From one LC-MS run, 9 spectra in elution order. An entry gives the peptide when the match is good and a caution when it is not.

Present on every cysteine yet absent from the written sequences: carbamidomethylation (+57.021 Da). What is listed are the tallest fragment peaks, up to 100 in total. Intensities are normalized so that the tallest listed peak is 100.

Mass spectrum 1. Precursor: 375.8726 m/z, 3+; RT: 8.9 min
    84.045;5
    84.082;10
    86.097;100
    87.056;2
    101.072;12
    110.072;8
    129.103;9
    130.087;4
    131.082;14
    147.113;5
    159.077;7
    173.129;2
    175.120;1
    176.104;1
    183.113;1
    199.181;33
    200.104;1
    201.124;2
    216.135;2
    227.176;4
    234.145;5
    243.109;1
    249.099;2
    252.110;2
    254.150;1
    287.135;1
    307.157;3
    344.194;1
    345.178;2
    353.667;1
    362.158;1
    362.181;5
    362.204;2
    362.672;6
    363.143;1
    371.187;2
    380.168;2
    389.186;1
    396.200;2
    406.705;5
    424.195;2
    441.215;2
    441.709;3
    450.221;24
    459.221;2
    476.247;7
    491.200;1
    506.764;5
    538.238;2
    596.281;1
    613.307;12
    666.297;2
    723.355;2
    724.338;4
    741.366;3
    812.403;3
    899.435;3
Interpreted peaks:
147.11	y1
234.15	y2
362.20	y3
476.25	y4
613.31	y5
307.16	y5++
741.37	y6
371.19	y6++
812.40	y7
406.71	y7++
899.44	y8
450.22	y8++
506.76	y9++
227.18	b2
129.10	y1-H2O
130.09	y1-NH3
216.14	y2-H2O
344.19	y3-H2O
345.18	y3-NH3
459.22	y4-NH3
596.28	y5-NH3
723.36	y6-H2O
724.34	y6-NH3
362.18	y6-H2O++
362.67	y6-NH3++
441.22	y8-H2O++
441.71	y8-NH3++
199.18	a2
131.08	SA-CO internal
159.08	SA internal
173.13	IS-CO internal
183.11	IS-H2O internal
200.10	AQ internal
201.12	IS internal
243.11	NQ internal
252.11	HN internal
287.14	SAQ internal
380.17	QHN internal
424.20	SAQH internal
84.05	Q-NH3 immonium
84.08	K-NH3 immonium
86.10	L/I immonium
87.06	N immonium
101.07	Q immonium
110.07	H immonium
Possible identities: {"LISAQHNQSK": 0.99}
Mass error: +1.9 ppm; Backbone bonds with an ion: 9 of 9; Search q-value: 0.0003; Neutral mass: 1124.596 Da

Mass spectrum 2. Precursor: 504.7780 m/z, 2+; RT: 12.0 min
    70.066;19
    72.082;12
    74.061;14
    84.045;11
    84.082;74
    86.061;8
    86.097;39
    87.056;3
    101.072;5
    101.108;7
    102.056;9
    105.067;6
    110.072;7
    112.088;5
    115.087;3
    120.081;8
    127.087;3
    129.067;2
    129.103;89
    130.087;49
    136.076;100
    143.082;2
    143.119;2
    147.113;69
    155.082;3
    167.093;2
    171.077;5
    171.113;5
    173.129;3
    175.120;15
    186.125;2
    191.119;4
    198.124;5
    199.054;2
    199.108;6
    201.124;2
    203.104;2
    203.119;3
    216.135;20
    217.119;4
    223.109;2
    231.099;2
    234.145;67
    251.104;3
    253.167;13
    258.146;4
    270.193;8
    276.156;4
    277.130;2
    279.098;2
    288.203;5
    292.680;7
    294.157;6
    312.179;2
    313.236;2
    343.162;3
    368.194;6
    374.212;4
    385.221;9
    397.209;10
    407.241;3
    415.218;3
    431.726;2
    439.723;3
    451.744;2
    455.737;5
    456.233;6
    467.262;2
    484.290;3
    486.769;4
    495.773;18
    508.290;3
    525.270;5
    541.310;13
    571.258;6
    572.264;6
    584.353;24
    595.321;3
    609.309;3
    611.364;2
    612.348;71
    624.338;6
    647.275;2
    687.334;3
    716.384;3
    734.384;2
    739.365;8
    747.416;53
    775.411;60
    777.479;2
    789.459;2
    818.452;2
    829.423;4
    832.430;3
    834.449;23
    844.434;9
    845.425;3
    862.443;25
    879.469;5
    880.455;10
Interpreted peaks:
147.11	y1
234.15	y2
397.21	y3
525.27	y5
624.34	y6
739.37	y7
270.19	b2
385.22	b3
484.29	b4
541.31	b5
612.35	b6
775.41	b7
862.44	b8
431.73	b8++
129.10	y1-H2O
130.09	y1-NH3
216.14	y2-H2O
217.12	y2-NH3
439.72	y8-NH3++
253.17	b2-NH3
368.19	b3-NH3
467.26	b4-NH3
595.32	b6-NH3
844.43	b8-H2O
845.43	b8-NH3
584.35	a6
747.42	a7
834.45	a8
495.77	precursor-H2O++
101.07	GA-CO internal
129.07	GA internal
223.11	YS-CO internal
251.10	YS internal
343.16	DVGA internal
72.08	V immonium
84.08	K-NH3 immonium
86.10	L/I immonium
101.11	K immonium
112.09	R-NH3 immonium
136.08	Y immonium
Possible identities: {"LRDVGAYSK": 0.99}
Mass error: +1.4 ppm; Backbone bonds with an ion: 7 of 8; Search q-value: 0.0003; Neutral mass: 1007.541 Da

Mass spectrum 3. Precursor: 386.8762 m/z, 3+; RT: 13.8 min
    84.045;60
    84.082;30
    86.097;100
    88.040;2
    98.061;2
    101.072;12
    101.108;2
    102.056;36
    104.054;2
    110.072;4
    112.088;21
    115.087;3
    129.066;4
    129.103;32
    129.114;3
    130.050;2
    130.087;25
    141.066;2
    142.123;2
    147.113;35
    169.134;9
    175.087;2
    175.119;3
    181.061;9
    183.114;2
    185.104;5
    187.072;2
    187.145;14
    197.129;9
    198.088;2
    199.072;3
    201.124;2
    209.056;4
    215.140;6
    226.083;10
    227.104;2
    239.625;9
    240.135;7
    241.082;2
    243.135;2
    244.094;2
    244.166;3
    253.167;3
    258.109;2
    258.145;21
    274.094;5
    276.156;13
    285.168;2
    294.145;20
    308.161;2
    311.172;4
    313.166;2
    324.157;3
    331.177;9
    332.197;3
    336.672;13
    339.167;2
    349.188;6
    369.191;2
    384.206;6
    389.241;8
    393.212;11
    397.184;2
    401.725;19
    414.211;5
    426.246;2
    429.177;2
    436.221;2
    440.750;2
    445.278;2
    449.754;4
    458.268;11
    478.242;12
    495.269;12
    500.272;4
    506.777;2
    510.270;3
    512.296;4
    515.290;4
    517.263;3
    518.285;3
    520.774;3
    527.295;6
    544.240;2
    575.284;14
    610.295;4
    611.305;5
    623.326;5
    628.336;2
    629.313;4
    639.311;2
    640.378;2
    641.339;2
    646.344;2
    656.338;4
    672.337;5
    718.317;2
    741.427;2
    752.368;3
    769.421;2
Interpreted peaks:
147.11	y1
276.16	y2
389.24	y3
518.29	y4
646.34	y5
401.73	y6++
458.27	y7++
515.29	y8++
244.09	b2
641.34	b5
129.10	y1-H2O
130.09	y1-NH3
258.15	y2-H2O
500.27	y4-H2O
628.34	y5-H2O
629.31	y5-NH3
393.21	y6-NH3++
449.75	y7-NH3++
506.78	y8-NH3++
226.08	b2-H2O
339.17	b3-H2O
495.27	b4-H2O
623.33	b5-H2O
752.37	b6-H2O
102.06	a1
215.14	EI-CO internal
243.14	EI internal
258.11	QE internal
285.17	RQ internal
414.21	RQE internal
512.30	NLRQ internal
527.30	LRQE internal
84.05	E-H2O immonium
84.08	K-NH3 immonium
86.10	L/I immonium
101.07	Q immonium
101.11	K immonium
112.09	R-NH3 immonium
129.11	R immonium
Possible identities: {"ENLRQEIEK": 0.99}
Mass error: +2.3 ppm; Backbone bonds with an ion: 8 of 8; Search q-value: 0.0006; Neutral mass: 1157.607 Da

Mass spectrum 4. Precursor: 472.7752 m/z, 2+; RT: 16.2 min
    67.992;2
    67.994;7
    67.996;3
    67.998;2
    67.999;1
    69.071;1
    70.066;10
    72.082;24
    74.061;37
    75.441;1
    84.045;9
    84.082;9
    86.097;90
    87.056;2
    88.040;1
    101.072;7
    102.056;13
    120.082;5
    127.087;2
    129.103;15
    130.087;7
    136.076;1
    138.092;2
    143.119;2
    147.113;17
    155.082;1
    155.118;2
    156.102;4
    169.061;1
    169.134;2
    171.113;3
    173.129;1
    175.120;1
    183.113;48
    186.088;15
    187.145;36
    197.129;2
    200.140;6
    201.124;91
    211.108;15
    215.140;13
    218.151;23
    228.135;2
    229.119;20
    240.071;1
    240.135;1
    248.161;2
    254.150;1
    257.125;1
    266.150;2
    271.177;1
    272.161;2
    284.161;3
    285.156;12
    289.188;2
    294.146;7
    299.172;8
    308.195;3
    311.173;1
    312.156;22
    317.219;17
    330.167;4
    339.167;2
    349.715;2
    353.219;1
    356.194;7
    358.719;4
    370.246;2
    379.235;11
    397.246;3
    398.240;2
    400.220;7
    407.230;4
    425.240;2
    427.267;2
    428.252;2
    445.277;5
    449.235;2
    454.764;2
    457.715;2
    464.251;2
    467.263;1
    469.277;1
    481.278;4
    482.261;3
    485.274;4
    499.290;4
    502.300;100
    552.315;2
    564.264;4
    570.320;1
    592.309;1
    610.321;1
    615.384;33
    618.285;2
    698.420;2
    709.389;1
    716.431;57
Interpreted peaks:
147.11	y1
218.15	y2
317.22	y3
445.28	y4
502.30	y5
615.38	y6
308.20	y6++
716.43	y7
358.72	y7++
229.12	b2
330.17	b3
129.10	y1-H2O
130.09	y1-NH3
200.14	y2-H2O
427.27	y4-H2O
428.25	y4-NH3
485.27	y5-NH3
698.42	y7-H2O
349.72	y7-H2O++
211.11	b2-H2O
312.16	b3-H2O
425.24	b4-H2O
482.26	b5-H2O
610.32	b6-H2O
709.39	b7-H2O
102.06	a1
201.12	a2
143.12	LG-CO internal
171.11	LG internal
186.09	GQ internal
187.15	TL-CO internal
197.13	TL-H2O internal
215.14	TL internal
228.14	QV internal
254.15	TLG-H2O internal
272.16	TLG internal
285.16	GQV internal
299.17	LGQ internal
356.19	GQVA internal
398.24	LGQV internal
400.22	TLGQ internal
72.08	V immonium
74.06	T immonium
84.05	E-H2O immonium
84.08	K-NH3 immonium
86.10	L/I immonium
101.07	Q immonium
Possible identities: {"EVTLGQVAK": 0.99}
Mass error: +2.1 ppm; Backbone bonds with an ion: 7 of 8; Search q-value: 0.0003; Neutral mass: 943.536 Da

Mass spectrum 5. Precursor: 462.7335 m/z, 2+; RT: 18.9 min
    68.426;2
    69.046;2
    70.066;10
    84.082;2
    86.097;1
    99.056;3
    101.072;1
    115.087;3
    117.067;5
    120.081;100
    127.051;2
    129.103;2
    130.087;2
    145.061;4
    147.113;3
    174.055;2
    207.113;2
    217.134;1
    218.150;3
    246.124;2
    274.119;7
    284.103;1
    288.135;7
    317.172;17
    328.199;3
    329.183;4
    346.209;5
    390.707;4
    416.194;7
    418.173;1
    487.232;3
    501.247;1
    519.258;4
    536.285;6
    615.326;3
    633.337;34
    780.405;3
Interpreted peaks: -
Possible identities: no reliable match
Neutral mass: 923.452 Da

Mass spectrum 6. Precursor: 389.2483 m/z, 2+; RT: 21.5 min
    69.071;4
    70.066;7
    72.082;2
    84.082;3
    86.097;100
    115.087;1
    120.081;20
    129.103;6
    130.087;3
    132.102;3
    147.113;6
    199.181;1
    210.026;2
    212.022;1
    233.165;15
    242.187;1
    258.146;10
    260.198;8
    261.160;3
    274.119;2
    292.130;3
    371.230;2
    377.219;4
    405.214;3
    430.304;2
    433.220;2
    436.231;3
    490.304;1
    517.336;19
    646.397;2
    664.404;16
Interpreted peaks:
147.11	y1
260.20	y2
430.30	y4
517.34	y5
664.40	y6
261.16	b2
405.21	b4
129.10	y1-H2O
130.09	y1-NH3
242.19	y2-H2O
646.40	y6-H2O
233.17	a2
377.22	a4
258.15	SGI internal
274.12	FSG-H2O internal
292.13	FSG internal
371.23	SGIL internal
84.08	K-NH3 immonium
86.10	L/I immonium
120.08	F immonium
Possible identities: {"LFSGILK": 0.80, "IFSGLLK": 0.15}
Neutral mass: 776.482 Da

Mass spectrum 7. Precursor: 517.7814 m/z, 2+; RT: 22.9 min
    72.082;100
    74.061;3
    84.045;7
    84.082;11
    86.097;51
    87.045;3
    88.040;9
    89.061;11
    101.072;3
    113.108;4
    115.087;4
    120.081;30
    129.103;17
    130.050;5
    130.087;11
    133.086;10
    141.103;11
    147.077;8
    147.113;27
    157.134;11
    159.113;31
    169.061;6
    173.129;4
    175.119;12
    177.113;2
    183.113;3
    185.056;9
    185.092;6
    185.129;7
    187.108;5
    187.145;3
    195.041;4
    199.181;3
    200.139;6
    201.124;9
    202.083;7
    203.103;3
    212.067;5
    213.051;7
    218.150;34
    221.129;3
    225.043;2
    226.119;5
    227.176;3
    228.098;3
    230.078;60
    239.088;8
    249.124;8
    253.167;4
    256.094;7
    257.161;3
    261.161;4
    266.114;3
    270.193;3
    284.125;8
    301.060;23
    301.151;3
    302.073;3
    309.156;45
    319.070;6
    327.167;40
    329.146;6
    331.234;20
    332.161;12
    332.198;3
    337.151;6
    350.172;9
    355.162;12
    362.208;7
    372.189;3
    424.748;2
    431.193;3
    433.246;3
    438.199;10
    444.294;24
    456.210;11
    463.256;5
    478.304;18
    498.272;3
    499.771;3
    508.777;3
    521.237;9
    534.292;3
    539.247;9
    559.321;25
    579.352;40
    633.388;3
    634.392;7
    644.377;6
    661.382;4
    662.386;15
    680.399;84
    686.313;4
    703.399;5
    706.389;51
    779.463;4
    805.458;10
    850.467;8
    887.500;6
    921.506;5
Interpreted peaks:
147.11	y1
218.15	y2
331.23	y3
478.30	y4
579.35	y5
680.40	y6
779.46	y7
169.06	b2
256.09	b3
355.16	b4
456.21	b5
129.10	y1-H2O
130.09	y1-NH3
200.14	y2-H2O
201.12	y2-NH3
662.39	y6-H2O
424.75	y8-H2O++
337.15	b4-H2O
438.20	b5-H2O
539.25	b6-H2O
686.31	b7-H2O
84.05	a1
228.10	a3
327.17	a4
508.78	precursor-H2O++
157.13	LA-CO internal
159.11	SV-CO internal
185.09	TT-H2O internal
185.13	LA internal
187.11	SV internal
203.10	TT internal
221.13	TF-CO internal
249.12	TF internal
261.16	FL internal
332.16	TTF-H2O internal
332.20	FLA internal
350.17	TTF internal
362.21	TFL internal
433.25	TFLA internal
463.26	TTFL internal
72.08	V immonium
74.06	T immonium
84.08	K-NH3 immonium
86.10	L/I immonium
101.07	Q immonium
120.08	F immonium
Possible identities: {"[-17.0265]-QGSVTTFLAK": 0.99}
Mass error: +3.7 ppm; Backbone bonds with an ion: 8 of 9; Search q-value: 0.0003; Neutral mass: 1033.548 Da
Likely also present: DNVFDGLVR, charge 2, m/z 517.77; its peaks: y1 175.12, b2 230.08, b3 329.15, y4 444.29, y5 559.32, y6 706.39, y7 805.46

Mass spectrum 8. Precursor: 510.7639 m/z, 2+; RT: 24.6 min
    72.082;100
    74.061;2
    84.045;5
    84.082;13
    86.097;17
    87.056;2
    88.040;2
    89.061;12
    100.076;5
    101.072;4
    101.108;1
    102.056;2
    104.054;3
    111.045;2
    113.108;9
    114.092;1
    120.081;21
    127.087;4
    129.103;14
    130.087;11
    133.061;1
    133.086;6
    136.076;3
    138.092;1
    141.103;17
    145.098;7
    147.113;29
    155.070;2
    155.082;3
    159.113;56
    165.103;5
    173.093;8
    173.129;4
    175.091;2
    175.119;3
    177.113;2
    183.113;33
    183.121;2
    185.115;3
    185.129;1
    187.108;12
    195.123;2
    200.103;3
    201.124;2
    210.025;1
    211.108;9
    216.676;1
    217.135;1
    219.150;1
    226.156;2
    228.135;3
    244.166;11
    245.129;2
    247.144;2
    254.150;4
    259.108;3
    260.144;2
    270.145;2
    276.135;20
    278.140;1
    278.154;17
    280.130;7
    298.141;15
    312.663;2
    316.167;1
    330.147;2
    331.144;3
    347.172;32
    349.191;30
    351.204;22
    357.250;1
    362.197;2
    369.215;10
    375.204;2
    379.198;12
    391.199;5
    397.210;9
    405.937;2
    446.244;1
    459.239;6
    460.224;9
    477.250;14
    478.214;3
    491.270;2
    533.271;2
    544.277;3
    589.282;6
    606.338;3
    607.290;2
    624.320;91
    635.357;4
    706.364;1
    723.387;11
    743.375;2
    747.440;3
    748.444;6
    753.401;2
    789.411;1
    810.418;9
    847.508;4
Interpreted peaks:
147.11	y1
278.15	y2
349.19	y3
477.25	y4
624.32	y5
312.66	y5++
723.39	y6
362.20	y6++
810.42	y7
211.11	b2
298.14	b3
397.21	b4
544.28	b5
743.38	b7
129.10	y1-H2O
130.09	y1-NH3
260.14	y2-H2O
459.24	y4-H2O
460.22	y4-NH3
607.29	y5-NH3
706.36	y6-NH3
446.24	y8-H2O++
280.13	b3-H2O
379.20	b4-H2O
84.05	a1
183.11	a2
270.15	a3
369.22	a4
159.11	VS-CO internal
187.11	VS internal
200.10	QA internal
219.15	VF-CO internal
247.14	VF internal
276.14	FQ internal
331.14	QAM internal
347.17	FQA internal
375.20	VFQ internal
478.21	FQAM internal
72.08	V immonium
84.08	K-NH3 immonium
101.07	Q immonium
101.11	K immonium
104.05	M immonium
120.08	F immonium
Possible identities: {"[-17.0265]-QVSVFQAMK": 0.99}
Mass error: +2.2 ppm; Backbone bonds with an ion: 7 of 8; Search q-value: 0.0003; Neutral mass: 1019.513 Da

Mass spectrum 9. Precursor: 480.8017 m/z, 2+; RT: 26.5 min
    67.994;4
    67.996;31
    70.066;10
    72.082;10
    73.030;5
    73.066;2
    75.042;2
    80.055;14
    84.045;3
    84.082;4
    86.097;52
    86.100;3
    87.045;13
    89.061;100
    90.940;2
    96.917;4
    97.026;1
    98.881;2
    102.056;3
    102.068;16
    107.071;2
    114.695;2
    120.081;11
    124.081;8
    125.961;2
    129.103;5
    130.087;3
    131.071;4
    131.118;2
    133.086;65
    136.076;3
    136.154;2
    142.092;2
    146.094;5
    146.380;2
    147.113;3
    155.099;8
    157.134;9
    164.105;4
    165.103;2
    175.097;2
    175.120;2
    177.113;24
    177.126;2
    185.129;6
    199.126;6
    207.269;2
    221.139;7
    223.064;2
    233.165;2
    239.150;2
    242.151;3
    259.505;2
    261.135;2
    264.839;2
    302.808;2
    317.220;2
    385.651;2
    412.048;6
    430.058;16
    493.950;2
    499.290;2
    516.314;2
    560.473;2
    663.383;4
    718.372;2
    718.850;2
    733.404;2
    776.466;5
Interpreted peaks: -
Possible identities: not identified
Neutral mass: 959.589 Da

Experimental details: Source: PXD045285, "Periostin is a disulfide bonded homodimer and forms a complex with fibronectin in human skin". Sampled organism(s): Homo sapiens. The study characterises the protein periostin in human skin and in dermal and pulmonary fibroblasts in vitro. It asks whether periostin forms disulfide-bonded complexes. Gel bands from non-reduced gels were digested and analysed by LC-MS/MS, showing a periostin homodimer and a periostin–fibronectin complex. Sample details: material: skin; fraction: upper gel band. Proteins were subjected to digestion with trypsin. Measured on Orbitrap Eclipse (HCD).